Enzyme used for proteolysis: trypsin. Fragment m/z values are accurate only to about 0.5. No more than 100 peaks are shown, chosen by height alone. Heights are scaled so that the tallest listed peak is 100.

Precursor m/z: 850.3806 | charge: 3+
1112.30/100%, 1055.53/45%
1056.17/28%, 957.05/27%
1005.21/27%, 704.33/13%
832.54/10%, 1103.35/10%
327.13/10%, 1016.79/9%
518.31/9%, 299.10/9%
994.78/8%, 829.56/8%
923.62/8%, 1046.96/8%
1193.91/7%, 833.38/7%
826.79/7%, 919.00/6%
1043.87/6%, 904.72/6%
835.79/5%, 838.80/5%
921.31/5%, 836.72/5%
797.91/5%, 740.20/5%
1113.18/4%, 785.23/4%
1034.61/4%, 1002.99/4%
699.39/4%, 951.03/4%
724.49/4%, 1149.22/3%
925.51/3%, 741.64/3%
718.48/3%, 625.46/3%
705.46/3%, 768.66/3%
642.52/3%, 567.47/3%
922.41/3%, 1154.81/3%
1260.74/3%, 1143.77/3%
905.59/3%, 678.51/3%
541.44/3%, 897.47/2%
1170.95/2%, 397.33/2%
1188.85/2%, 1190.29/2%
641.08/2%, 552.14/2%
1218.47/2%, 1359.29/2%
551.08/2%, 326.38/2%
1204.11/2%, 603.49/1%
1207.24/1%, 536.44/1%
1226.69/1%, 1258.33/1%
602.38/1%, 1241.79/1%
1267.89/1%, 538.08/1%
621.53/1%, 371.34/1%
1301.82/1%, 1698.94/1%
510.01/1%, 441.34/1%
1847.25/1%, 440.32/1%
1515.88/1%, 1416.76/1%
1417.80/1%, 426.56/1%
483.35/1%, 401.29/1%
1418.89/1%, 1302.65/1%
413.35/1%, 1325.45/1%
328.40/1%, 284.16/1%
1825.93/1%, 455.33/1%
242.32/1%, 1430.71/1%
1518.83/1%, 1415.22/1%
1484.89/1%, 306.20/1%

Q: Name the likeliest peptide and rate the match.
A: YYITGDLAHVDDDGYFWFEGR(+10.01)
Estimated probability: 99%

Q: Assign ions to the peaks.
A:
1112.30  y19(2+)
1055.53  y18(2+)
1005.21  y17(2+)
704.33  y5
1103.35  y19-H2O(2+) or y19-NH3(2+)
327.13  b2
1016.79  b17(2+)
518.31  y4
299.10  a2
923.62  b16(2+)
826.79  y13(2+)
919.00  y15(2+)
1034.61  b9
705.46  y5 M+1
768.66  b14(2+)
567.47  b10(2+)
1154.81  b19(2+)
541.44  b4
897.47  b8

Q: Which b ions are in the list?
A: b2, b4, b8, b9, b10, b14, b16, b17 and b19.

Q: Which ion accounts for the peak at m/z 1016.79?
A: The peak at m/z 1016.79 belongs to b17(2+), i.e. the first 17 residues (YYITGDLAHVDDDGYFW), charge 2+.